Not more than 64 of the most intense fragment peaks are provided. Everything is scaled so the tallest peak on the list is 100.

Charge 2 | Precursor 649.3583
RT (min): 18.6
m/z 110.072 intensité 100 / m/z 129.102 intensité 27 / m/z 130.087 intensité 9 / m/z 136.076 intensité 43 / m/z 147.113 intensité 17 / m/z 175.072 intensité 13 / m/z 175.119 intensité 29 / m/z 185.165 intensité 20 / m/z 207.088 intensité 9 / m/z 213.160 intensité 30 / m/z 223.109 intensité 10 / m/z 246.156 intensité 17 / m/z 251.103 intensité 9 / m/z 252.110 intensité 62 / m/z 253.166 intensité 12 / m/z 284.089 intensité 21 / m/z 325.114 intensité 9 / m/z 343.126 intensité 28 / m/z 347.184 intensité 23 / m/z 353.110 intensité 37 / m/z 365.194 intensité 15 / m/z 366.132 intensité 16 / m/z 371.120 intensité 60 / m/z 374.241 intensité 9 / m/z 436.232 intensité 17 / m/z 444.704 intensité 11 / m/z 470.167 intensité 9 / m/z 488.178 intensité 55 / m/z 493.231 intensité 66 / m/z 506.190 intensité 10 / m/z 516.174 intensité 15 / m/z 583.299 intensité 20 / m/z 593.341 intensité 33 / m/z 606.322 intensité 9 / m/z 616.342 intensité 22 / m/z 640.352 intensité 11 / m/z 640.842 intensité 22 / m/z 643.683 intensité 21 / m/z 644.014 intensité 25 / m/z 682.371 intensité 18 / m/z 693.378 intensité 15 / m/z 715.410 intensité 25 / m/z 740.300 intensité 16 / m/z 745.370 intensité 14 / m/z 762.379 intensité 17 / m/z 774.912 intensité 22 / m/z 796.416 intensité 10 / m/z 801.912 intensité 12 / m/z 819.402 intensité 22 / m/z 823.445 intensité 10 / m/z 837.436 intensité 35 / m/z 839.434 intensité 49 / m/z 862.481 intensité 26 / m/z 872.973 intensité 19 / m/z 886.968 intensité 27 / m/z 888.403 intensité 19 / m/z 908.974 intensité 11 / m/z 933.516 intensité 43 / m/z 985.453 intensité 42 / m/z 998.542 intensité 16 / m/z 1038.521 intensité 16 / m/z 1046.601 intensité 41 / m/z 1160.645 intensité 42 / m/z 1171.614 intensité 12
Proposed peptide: HNLAFVNQNIK (prob. 99%)
PTMs: none; Theoretical neutral mass: 1296.6939 Da; Precursor mass error: +6.3 ppm; Explained intensity: 37%; Backbone bonds with an ion: 10 of 10; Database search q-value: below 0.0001; Organism: Methanococcus maripaludis; Neutral mass: 1296.702 Da; Order taken from the database: none
Assigned peaks:
m/z 110.072 intensité 100 <Imm-H> / m/z 129.102 intensité 27 <y1-H2O+> / m/z 130.087 intensité 9 <y1-NH3+> / m/z 136.076 intensité 43 <?> / m/z 147.113 intensité 17 <y1+> / m/z 175.072 intensité 13 <?> / m/z 175.119 intensité 29 <?> / m/z 185.165 intensité 20 <?> / m/z 207.088 intensité 9 <?> / m/z 213.160 intensité 30 <?> / m/z 223.109 intensité 10 <?> / m/z 246.156 intensité 17 <?> / m/z 251.103 intensité 9 <?> / m/z 252.110 intensité 62 <b2+> / m/z 253.166 intensité 12 <?> / m/z 284.089 intensité 21 <?> / m/z 325.114 intensité 9 <?> / m/z 343.126 intensité 28 <?> / m/z 347.184 intensité 23 <b3-H2O+> / m/z 353.110 intensité 37 <?> / m/z 365.194 intensité 15 <b3+> / m/z 366.132 intensité 16 <?> / m/z 371.120 intensité 60 <?> / m/z 374.241 intensité 9 <y3+> / m/z 436.232 intensité 17 <b4+> / m/z 444.704 intensité 11 <?> / m/z 470.167 intensité 9 <?> / m/z 488.178 intensité 55 <?> / m/z 493.231 intensité 66 <?> / m/z 506.190 intensité 10 <?> / m/z 516.174 intensité 15 <?> / m/z 583.299 intensité 20 <b5+> / m/z 593.341 intensité 33 <?> / m/z 606.322 intensité 9 <?> / m/z 616.342 intensité 22 <y5+> / m/z 640.352 intensité 11 <p-H2O++> / m/z 640.842 intensité 22 <p-NH3++> / m/z 643.683 intensité 21 <?> / m/z 644.014 intensité 25 <?> / m/z 682.371 intensité 18 <b6+> / m/z 693.378 intensité 15 <?> / m/z 715.410 intensité 25 <y6+> / m/z 740.300 intensité 16 <?> / m/z 745.370 intensité 14 <?> / m/z 762.379 intensité 17 <?> / m/z 774.912 intensité 22 <?> / m/z 796.416 intensité 10 <b7+> / m/z 801.912 intensité 12 <?> / m/z 819.402 intensité 22 <?> / m/z 823.445 intensité 10 <?> / m/z 837.436 intensité 35 <?> / m/z 839.434 intensité 49 <?> / m/z 862.481 intensité 26 <y7+> / m/z 872.973 intensité 19 <?> / m/z 886.968 intensité 27 <?> / m/z 888.403 intensité 19 <?> / m/z 908.974 intensité 11 <?> / m/z 933.516 intensité 43 <y8+> / m/z 985.453 intensité 42 <?> / m/z 998.542 intensité 16 <?> / m/z 1038.521 intensité 16 <b9+> / m/z 1046.601 intensité 41 <y9+> / m/z 1160.645 intensité 42 <y10+> / m/z 1171.614 intensité 12 <?>

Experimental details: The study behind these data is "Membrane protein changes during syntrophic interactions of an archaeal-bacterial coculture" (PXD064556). Species in the dataset: Nitratidesulfovibrio vulgaris str. Hildenborough and Methanococcus maripaludis S2. Experimental condition: treatment: monoculture; material: whole cells; medium: CCMA medium, anaerobic, 37 °C; time: stationary phase. Enzymatic digestion was performed using trypsin. The instrument was Orbitrap Exploris 480, and the fragmentation method was HCD.